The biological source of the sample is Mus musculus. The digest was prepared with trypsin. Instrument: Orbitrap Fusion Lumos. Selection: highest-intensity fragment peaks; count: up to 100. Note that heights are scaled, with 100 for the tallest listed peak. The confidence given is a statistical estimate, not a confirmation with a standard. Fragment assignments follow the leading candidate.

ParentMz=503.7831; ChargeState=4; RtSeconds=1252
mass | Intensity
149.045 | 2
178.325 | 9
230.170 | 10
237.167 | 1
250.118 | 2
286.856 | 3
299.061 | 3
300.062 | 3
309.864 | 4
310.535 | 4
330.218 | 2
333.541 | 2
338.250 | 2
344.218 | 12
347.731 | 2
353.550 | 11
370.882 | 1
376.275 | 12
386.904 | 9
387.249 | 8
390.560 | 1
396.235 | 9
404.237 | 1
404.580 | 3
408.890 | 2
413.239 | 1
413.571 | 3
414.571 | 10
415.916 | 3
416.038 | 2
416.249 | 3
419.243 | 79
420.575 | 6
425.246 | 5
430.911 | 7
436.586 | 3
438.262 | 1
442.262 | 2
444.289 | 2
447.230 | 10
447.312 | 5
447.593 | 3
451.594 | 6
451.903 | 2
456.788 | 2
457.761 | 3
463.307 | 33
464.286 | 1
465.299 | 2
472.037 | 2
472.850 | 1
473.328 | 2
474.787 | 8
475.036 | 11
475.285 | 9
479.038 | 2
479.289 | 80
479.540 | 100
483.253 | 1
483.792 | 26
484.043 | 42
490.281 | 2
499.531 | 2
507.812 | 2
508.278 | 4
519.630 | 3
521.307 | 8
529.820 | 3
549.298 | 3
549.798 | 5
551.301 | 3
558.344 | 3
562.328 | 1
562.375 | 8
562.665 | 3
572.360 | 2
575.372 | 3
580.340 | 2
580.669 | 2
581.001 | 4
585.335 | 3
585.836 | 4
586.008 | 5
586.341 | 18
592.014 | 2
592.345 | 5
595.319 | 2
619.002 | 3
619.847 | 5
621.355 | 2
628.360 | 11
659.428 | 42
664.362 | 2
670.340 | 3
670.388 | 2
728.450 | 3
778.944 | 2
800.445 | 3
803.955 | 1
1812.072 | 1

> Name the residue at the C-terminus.
K, that is, lysine.

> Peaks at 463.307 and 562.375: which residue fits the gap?
That is a gap of 99.068, so it matches valine (V) (residue mass 99.068).

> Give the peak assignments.
230.17,tag ion
310.54,b4(3+)
330.22,y4(2+)
353.55,b5(3+)
376.28,y1
387.25,b3(2+)
396.24,b6(3+)
451.90,b7(3+)
456.79,b4-NH3(2+)
463.31,y2
465.30,b4(2+)
479.29,precursor-H3PO4(4+)
479.54,precursor-H3PO4(4+) M+1
499.53,precursor-NH3(4+)
521.31,b5-NH3(2+)
529.82,b5(2+)
562.38,y3
585.34,b6-NH3(2+)
585.84,b6-NH3(2+) M+1
628.36,b7-H3PO4(2+)
659.43,y4
664.36,y10-H3PO4(2+)
728.45,y5-H3PO4

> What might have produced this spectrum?
1. [TMT6plex]-K[TMT6plex]ADREQS[Phospho]PVSK[TMT6plex] (prob. 0.99)

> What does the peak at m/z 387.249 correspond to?
m/z 387.249 is assigned as b3(2+), that is, the first 3 residues (KAD), charge 2+.